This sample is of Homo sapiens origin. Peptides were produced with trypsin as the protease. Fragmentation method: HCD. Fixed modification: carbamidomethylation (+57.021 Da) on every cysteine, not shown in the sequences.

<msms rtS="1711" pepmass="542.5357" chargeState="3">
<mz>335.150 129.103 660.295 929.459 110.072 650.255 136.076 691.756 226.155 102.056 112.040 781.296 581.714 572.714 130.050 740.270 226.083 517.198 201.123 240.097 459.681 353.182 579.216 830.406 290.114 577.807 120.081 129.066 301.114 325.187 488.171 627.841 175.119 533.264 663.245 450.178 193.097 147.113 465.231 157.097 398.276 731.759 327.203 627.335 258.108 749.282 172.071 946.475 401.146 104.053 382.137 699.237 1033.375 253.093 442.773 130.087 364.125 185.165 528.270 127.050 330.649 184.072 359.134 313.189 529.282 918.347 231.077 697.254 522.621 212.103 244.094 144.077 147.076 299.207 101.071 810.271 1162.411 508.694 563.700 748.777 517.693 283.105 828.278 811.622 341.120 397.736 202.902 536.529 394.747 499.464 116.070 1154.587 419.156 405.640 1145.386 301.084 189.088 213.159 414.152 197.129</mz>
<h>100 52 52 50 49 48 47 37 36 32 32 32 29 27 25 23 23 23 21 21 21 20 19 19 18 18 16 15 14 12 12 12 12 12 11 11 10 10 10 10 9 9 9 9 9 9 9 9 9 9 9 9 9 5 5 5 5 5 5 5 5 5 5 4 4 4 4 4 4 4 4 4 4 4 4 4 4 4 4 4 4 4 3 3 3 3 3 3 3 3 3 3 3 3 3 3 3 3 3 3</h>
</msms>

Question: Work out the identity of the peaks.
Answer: y1 +R (175.119), y2 +C (335.150), y3 +D (450.178), y4 +E (579.216), y4^2 (290.114), y5 +A (650.255), y6 +M (781.296), y7 +H (918.347), y7^2 (459.681), y8 +D (1033.375), y8^2 (517.198), y9 +E (1162.411), y9^2 (581.714), y10^2 +Y (663.245), y11^2 +G (691.756), y12^2 +N (748.777), b1 +(ac)-S (130.050), b2 +N (244.094), b3 +G (301.114), y9-NH3 (1145.386), y9-H2O^2 (572.714), y12-NH3^2 (740.270), b2-H2O (226.083), b3-H2O (283.105), b7-NH3 (828.278), b7-H2O^2 (414.152), a1 (102.056), precursor-H2O^3 (536.529), int. NG-CO (144.077), int. NG (172.071), int. DH (253.093), int. EDH-H2O (364.125), int. EDH (382.137), imm. M (104.053), imm. H (110.072), imm. Y (136.076)

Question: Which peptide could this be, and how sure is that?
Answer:
- (ac)-SNGYEDHMAEDCR, probability 99%

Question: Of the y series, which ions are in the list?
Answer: y1, y2, y3, y4, y5, y6, y7, y8, y9, y10, y11 and y12.